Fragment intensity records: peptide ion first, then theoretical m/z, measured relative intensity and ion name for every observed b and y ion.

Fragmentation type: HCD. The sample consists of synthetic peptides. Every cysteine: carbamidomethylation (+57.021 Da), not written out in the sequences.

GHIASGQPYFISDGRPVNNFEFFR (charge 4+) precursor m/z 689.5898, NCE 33
175.119 140 y1
195.088 260 b2
308.172 240 b3
322.187 30 y2
326.164 90 b7²⁺
374.690 150 b8²⁺
379.209 130 b4
456.222 40 b9²⁺
466.241 90 b5
469.256 110 y3
523.262 110 b6
529.756 30 b10²⁺
585.291 40 y9²⁺
586.298 20 b11²⁺
598.298 50 y4
651.321 999 b7
663.341 20 y10²⁺
691.852 849 y11²⁺
702.346 20 y17³⁺
745.367 40 y5
748.374 30 b8
749.365 170 y12²⁺
792.881 829 y13²⁺
793.889 360 b15²⁺
849.423 639 y14²⁺
859.410 30 y6
911.437 150 b9
922.958 769 y15²⁺
973.453 40 y7
1004.489 130 y16²⁺
1005.993 50 b19²⁺
1053.016 90 y17²⁺
1058.505 80 b10
1072.521 20 y8
1169.574 160 y9
1171.589 40 b11

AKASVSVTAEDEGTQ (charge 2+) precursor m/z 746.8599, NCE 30
147.076 999 y1
200.139 130 b2
248.124 360 y2
271.176 60 b3
305.146 140 y3
358.208 90 b4
434.188 50 y4
457.277 210 b5
544.309 70 b6
549.215 90 y5
643.377 220 b7
744.425 120 b8
749.295 50 y7
815.462 70 b9
850.342 80 y8
944.505 120 b10
1059.532 140 b11
1188.574 80 b12
1245.596 110 b13
1346.643 110 b14

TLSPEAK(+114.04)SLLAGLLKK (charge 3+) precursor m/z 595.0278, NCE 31
147.113 40 y1
215.139 270 b2
275.208 30 y2
302.171 90 b3
371.763 10 y7²⁺
388.292 20 y3
558.397 90 y5
592.890 10 y10²⁺
599.304 10 b6
628.408 50 y11²⁺
629.434 140 y6
692.930 50 y12²⁺
741.456 589 y13²⁺
784.972 999 y14²⁺
841.514 20 y15²⁺
855.603 20 y8
942.635 70 y9
1041.557 10 b9
1184.772 20 y10
1255.810 20 y11

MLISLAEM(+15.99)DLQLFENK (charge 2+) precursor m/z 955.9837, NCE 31
147.113 60 y1
245.132 999 b2
261.156 350 y2
358.216 200 b3
390.198 240 y3
445.248 250 b4
537.267 519 y4
558.332 20 b5
629.369 40 b6
650.351 390 y5
677.321 10 y11²⁺
733.863 40 y12²⁺
778.409 220 y6
891.493 200 y7
1006.520 180 y8
1020.474 60 b9
1133.558 40 b10
1153.556 170 y9
1282.598 250 y10
1353.635 370 y11
1466.720 60 y12
1553.752 140 y13

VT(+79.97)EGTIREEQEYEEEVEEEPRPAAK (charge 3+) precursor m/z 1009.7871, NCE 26
147.113 110 y1
320.200 70 y6²⁺
384.722 70 y7²⁺
386.240 170 y4
449.243 90 y8²⁺
513.764 190 y9²⁺
563.299 190 y10²⁺
627.820 280 y11²⁺
639.394 989 y6
692.341 160 y12²⁺
756.862 70 y13²⁺
768.436 390 y7
838.394 739 y14²⁺
887.364 200 b14²⁺
897.479 470 y8
902.915 879 y15²⁺
951.886 300 b15²⁺
1026.521 999 y9
1125.590 460 y10
1194.984 130 b19²⁺
1254.632 320 y11
1383.675 170 y12

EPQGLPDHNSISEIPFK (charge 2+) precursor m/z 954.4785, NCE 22
391.234 999 y3
504.318 111 y4
525.267 333 b5
692.349 222 y12²⁺
841.431 333 y15²⁺
889.957 555 y16²⁺
1171.611 111 y10
1383.690 999 y12
1404.639 111 b13
1517.723 444 b14

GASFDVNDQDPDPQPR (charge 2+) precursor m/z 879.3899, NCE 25
129.066 20 b2
175.119 20 y1
216.098 90 b3
272.172 480 y2
363.166 30 b4
400.230 30 y3
478.193 150 b5
497.283 999 y4
577.262 190 b6
591.263 20 y10²⁺
612.310 40 y5
640.797 20 y11²⁺
691.305 50 b7
698.310 20 y12²⁺
709.363 729 y6
771.845 50 y13²⁺
806.332 80 b8
815.361 60 y14²⁺
824.390 230 y7
934.390 40 b9
952.448 140 y8
1049.417 150 b10
1067.475 160 y9
1181.518 390 y10
1261.497 70 b12
1280.587 110 y11
1395.614 120 y12
1486.608 50 b14
1542.682 10 y13